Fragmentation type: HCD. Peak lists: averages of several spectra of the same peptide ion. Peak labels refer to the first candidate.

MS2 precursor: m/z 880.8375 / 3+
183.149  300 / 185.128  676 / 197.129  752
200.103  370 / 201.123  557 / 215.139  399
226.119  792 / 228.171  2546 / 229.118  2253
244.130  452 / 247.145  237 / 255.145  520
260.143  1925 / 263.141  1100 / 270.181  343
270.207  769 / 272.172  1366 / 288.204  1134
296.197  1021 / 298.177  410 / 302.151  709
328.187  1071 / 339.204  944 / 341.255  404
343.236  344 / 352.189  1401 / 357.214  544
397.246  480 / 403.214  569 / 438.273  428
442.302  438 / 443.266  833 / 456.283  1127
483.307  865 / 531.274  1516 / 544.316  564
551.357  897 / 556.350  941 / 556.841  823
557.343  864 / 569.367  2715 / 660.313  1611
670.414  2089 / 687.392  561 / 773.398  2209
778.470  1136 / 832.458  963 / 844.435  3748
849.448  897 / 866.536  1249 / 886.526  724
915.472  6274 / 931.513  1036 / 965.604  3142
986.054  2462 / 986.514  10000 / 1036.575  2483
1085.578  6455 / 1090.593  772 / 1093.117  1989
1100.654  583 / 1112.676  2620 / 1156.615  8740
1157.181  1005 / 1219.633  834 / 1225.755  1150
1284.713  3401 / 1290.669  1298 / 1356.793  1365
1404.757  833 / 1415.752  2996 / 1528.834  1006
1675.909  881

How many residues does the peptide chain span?
It has 24 residues.

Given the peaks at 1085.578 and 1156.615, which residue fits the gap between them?
The observed gap, 71.037, agrees with the residue mass of alanine (A), 71.037.

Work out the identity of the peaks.
272.17 [y2], 403.21 [y3], 531.27 [y4], 660.31 [y5], 773.40 [y6], 844.44 [y7], 915.47 [y8], 986.51 [y9], 1085.58 [y10], 1156.62 [y11], 1284.71 [y12], 1415.75 [y13], 1528.83 [y14], 1675.91 [y15], 986.05 [y18++], 1036.58 [y19++], 1093.12 [y20++], 229.12 [b2], 328.19 [b3], 456.28 [b4], 569.37 [b5], 670.41 [b6], 866.54 [b8], 965.60 [b9], 483.31 [b9++], 1112.68 [b10], 556.84 [b10++], 1225.76 [b11], 1356.79 [b12], 778.47 [b14++], 255.15 [y2-NH3], 438.27 [b4-H2O], 551.36 [b5-H2O], 201.12 [a2], 185.13 [AL internal], 197.13 [PV internal], 215.14 [IT internal], 228.17 [VK internal], 247.15 [VF internal], 260.14 [MK internal], 296.20 [PVV internal], 298.18 [TPV internal], 341.26 [VKI internal], 343.24 [KIT internal], 397.25 [TPVV internal], 442.30 [VKIT internal], 443.27 [PVVF internal], 556.35 [PVVFI internal], 687.39 [PVVFIM internal], 557.34 [b10++ M+1]

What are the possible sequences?
LDVKITPVVFIMKAVAAALEQMPR [0.99]

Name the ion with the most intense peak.
m/z: 986.514 | Ion: y9 | Description: the last 9 residues (AAALEQMPR), charge 1+